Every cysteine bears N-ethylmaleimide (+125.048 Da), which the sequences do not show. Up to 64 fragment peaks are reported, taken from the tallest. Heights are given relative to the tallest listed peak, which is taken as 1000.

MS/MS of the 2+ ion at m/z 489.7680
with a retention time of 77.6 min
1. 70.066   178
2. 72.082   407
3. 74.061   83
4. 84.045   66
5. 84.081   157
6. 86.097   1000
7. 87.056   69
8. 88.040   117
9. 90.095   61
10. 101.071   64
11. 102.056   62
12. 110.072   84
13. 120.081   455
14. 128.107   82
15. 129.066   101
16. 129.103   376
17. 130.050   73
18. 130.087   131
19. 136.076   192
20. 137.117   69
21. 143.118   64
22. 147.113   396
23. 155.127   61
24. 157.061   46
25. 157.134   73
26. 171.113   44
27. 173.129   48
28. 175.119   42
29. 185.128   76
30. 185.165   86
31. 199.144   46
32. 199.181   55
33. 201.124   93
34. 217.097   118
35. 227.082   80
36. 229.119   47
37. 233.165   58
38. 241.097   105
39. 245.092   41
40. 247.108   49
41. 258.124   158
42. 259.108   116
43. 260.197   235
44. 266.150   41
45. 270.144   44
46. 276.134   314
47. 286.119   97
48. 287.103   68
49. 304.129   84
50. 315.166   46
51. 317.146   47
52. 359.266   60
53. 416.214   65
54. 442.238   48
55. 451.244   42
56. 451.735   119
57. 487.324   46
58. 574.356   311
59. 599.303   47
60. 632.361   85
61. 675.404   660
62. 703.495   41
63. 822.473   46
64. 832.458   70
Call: (ac)-NFTSQVLK
Confidence: 80%
Other contenders: another sequence or form (confidence 20%)
Neutral mass: 977.521 Da
Identified fragments:
147.113: y1
260.197: y2
359.266: y3
487.324: y4
574.356: y5
675.404: y6
822.473: y7
157.061: b1
304.129: b2
129.103: y1-H2O
130.087: y1-NH3
286.119: b2-H2O
287.103: b2-NH3
129.066: a1
276.134: a2
315.166: internal-SQV
317.146: internal-TSQ
416.214: internal-TSQV
72.082: imm V
74.061: imm T
84.045: imm Q-NH3
84.081: imm K-NH3
86.097: imm L/I
87.056: imm N
101.071: imm Q
120.081: imm F

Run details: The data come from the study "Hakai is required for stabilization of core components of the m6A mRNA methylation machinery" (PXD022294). The sample originates from Drosophila melanogaster. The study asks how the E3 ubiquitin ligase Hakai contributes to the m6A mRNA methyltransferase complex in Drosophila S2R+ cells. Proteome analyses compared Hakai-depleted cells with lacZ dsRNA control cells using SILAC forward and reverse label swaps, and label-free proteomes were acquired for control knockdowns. Digestion protease: trypsin. Spectra from Q Exactive Plus, fragmentation method HCD.